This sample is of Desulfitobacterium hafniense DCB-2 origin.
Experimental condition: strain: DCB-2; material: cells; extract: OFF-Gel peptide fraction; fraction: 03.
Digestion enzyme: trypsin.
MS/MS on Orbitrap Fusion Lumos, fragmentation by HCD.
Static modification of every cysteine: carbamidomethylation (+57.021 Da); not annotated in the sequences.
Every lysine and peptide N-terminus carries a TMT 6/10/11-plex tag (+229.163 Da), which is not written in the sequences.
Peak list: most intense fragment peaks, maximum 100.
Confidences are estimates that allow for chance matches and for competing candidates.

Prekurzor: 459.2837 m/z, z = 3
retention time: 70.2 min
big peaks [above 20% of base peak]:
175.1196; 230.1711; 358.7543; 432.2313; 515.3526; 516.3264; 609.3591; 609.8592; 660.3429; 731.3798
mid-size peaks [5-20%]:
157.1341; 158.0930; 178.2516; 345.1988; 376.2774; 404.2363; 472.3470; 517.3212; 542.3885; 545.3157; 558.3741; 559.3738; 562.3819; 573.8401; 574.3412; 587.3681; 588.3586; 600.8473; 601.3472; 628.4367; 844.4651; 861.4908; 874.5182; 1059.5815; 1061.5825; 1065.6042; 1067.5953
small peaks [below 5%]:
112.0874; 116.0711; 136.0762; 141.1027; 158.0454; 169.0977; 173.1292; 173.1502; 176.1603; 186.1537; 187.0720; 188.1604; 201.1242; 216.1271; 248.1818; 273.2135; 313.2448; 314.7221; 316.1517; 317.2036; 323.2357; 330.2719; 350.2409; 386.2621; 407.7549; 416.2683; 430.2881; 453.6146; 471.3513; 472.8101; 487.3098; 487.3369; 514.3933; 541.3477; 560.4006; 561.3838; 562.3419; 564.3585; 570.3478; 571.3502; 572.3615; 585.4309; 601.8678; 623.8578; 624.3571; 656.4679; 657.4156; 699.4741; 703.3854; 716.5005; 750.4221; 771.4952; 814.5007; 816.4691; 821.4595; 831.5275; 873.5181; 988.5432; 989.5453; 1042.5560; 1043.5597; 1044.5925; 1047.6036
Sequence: DSLDALKR, probability 0.99
Theoretical neutral mass: 1374.8237 Da | Error: +4.1 ppm | Share of listed intensity explained: 61% | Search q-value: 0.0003 | Measured neutral mass: 1374.829 Da | Stretches of unproven order: none
Identified fragments:
660.3429	b4+
358.7543	y4++
230.1711	whole tag
175.1196	y1+
731.3798	b5+
515.3526	y2-NH3+
432.2313	b2+
516.3264	y7++
545.3157	b3+
345.1988	b1+
517.3212	a3+
844.4651	b6+
628.4367	y3-NH3+
404.2363	a2+
158.0930	y1-NH3+
542.3885	internal-ALK
699.4741	y4-NH3+
814.5007	y5-NH3+
112.0874	imm. R-NH3
350.2409	y4-NH3++
471.3513	internal-LK
314.7221	y3-NH3++
831.5275	y5+
816.4691	a6+
316.1517	internal-SLD
173.1292	internal-SL-CO
416.2683	y5++
657.4156	internal-DALK
323.2357	y3++
407.7549	y5-NH3++
716.5005	y4+
703.3854	a5+
187.0720	internal-DA
201.1242	internal-SL
317.2036	a1+
472.8101	y6++